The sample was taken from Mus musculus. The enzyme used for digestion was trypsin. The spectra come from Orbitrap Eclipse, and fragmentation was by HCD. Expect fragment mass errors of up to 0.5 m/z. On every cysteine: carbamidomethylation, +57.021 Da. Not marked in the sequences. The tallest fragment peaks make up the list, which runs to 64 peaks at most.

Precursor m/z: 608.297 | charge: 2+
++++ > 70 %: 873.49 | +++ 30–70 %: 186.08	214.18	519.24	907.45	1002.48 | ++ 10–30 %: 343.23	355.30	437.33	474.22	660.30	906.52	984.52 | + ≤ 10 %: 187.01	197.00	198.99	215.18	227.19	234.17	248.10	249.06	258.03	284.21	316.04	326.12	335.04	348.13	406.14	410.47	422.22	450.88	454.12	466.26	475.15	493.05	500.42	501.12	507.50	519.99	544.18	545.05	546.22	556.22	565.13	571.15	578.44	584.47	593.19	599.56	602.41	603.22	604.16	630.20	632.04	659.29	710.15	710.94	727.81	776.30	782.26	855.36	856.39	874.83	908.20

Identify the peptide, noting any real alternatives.
  NVEPEQPSTSK - secure, 99%

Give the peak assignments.
m/z 186.08: a2
m/z 214.18: b2
m/z 234.17: y2
m/z 326.12: b3-NH3
m/z 343.23: b3
m/z 437.33: y8++
m/z 519.24: y5
m/z 855.36: y8-H2O
m/z 873.49: y8
m/z 984.52: y9-H2O
m/z 1002.48: y9

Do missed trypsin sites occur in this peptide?
No, none.

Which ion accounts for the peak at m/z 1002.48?
The peak at m/z 1002.48 belongs to y9, i.e. the last 9 residues (EPEQPSTSK), charge 1+.